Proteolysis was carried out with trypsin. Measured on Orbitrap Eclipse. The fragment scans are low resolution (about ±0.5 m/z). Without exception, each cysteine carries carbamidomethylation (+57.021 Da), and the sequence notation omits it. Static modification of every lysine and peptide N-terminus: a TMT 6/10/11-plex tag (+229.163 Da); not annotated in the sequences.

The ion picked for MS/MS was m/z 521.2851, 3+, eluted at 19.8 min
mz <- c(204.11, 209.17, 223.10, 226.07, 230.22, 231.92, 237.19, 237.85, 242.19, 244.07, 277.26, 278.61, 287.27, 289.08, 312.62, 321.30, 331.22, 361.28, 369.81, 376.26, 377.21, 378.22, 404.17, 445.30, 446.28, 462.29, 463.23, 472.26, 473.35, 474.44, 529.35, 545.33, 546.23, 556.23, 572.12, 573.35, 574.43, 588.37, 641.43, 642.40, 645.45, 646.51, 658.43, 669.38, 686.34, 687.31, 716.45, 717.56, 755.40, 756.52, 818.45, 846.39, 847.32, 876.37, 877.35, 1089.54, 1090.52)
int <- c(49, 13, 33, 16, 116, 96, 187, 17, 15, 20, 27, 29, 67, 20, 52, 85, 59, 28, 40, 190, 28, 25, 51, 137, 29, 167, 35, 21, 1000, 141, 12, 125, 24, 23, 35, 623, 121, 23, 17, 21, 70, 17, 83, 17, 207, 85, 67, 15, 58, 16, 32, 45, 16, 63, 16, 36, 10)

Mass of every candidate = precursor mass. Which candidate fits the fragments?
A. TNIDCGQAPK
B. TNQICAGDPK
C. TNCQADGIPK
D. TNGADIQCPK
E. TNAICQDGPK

Best fit: B

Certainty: 99%
Fragment matches: 237.19 -> y2++ | 331.22 -> b1 | 376.26 -> y1 | 377.21 -> y1 isotope | 445.30 -> b2 | 446.28 -> b2 isotope | 473.35 -> y2 | 474.44 -> y2 isotope | 545.33 -> a3 or b8++ | 556.23 -> b3-NH3 | 573.35 -> b3 | 574.43 -> b3 isotope | 588.37 -> y3 | 645.45 -> y4 | 646.51 -> y4 isotope | 658.43 -> a4 | 686.34 -> b4 | 687.31 -> b4 isotope | 716.45 -> y5 | 717.56 -> y5 isotope | 846.39 -> b5 | 847.32 -> b5 isotope | 876.37 -> y6 | 877.35 -> y6 isotope | 1089.54 -> b8 | 1090.52 -> b8 isotope